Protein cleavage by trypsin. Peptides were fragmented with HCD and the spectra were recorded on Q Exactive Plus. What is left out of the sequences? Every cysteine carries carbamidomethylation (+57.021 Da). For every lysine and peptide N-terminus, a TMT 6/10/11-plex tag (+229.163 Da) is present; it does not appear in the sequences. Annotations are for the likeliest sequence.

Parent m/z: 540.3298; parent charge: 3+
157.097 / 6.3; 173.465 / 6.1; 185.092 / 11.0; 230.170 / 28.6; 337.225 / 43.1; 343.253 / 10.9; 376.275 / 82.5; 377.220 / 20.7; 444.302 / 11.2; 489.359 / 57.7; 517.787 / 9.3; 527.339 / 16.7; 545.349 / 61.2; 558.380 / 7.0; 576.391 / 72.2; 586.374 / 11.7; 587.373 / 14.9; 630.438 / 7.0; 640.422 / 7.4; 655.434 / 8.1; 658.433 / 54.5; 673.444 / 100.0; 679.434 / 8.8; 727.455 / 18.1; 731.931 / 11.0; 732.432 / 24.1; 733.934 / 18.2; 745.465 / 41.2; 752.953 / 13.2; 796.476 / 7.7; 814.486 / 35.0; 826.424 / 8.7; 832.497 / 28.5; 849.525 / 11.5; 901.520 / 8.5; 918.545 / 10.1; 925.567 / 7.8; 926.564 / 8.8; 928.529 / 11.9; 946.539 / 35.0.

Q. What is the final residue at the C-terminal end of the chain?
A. Lysine, written K.

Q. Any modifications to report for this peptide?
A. No modifications to list.

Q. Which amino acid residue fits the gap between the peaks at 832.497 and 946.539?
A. The spacing of 114.042 matches asparagine (N), whose residue mass is 114.043.

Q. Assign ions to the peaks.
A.
| m/z | ion |
|---|---|
| 376.28 | y1 |
| 489.36 | y2 |
| 576.39 | y3 |
| 673.44 | y4 |
| 337.23 | y4^2+ |
| 343.25 | b1 |
| 444.30 | b2 |
| 545.35 | b3 |
| 658.43 | b4 |
| 745.47 | b5 |
| 832.50 | b6 |
| 946.54 | b7 |
| 558.38 | y3-H2O |
| 655.43 | y4-H2O |
| 527.34 | b3-H2O |
| 640.42 | b4-H2O |
| 727.46 | b5-H2O |
| 814.49 | b6-H2O |
| 928.53 | b7-H2O |
| 630.44 | a4 |
| 918.55 | a7 |
| 157.10 | internal PS-CO |
| 185.09 | internal PS |
| 230.17 | intact tag |

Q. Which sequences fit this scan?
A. {"ITTLSSNPSIK": 0.99}